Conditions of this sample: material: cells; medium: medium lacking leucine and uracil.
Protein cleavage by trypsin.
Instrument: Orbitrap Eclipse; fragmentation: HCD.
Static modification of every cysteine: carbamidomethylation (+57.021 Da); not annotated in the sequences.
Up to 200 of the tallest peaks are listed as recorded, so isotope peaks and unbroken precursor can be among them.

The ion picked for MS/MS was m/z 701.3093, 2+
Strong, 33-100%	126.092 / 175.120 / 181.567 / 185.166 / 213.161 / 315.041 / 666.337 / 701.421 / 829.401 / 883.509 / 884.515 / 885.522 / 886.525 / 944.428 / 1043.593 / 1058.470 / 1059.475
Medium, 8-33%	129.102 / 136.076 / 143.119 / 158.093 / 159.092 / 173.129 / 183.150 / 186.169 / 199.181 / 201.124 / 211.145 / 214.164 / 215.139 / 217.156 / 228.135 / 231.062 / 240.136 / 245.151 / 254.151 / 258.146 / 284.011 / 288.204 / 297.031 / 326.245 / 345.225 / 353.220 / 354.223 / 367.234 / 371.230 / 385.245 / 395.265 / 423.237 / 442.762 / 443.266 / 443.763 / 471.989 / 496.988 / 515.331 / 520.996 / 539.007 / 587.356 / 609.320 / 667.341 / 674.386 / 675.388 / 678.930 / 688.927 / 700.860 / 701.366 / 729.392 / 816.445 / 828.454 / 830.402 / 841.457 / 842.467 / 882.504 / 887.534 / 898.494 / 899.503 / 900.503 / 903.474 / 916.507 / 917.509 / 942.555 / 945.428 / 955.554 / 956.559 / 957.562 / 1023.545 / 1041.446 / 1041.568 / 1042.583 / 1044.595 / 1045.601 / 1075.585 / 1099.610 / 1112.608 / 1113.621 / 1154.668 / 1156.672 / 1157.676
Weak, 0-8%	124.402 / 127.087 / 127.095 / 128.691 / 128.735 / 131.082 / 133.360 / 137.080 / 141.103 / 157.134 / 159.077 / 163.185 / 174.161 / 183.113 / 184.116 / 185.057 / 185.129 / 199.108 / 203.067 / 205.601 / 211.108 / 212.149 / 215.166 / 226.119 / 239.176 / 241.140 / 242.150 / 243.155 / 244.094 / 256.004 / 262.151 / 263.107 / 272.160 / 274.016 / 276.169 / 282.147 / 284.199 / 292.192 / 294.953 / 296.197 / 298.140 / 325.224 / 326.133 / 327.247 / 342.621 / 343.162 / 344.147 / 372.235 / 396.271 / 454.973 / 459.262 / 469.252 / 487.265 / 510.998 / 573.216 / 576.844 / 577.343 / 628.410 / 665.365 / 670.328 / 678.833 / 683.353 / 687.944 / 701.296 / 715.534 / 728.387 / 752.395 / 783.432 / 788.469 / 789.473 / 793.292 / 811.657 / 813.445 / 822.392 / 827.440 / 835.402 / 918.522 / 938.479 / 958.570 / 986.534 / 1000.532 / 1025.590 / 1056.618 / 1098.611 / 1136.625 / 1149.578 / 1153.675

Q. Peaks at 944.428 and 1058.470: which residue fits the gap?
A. Peak-to-peak difference 114.042; matches asparagine (N), residue mass 114.043.

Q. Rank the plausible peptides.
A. DDLNDYGWFTR
Assignment confidence: confident

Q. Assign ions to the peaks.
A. 175.120 y1; 276.169 y2; 423.237 y3; 609.320 y4; 666.337 y5; 829.401 y6; 944.428 y7; 1058.470 y8; 231.062 b2; 344.147 b3; 573.216 b5; 158.093 y1-NH3; 1041.446 y8-NH3; 326.133 b3-H2O; 203.067 a2; 343.162 DLN internal; 136.076 imm. Y; 159.092 imm. W; 137.080 imm. Y isotope; 667.341 y5 isotope; 830.402 y6 isotope; 945.428 y7 isotope; 1059.475 y8 isotope

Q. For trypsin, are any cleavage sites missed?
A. Zero missed sites.

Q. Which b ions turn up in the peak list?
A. b2, b3 and b5.

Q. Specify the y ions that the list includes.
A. y1, y2, y3, y4, y5, y6, y7 and y8.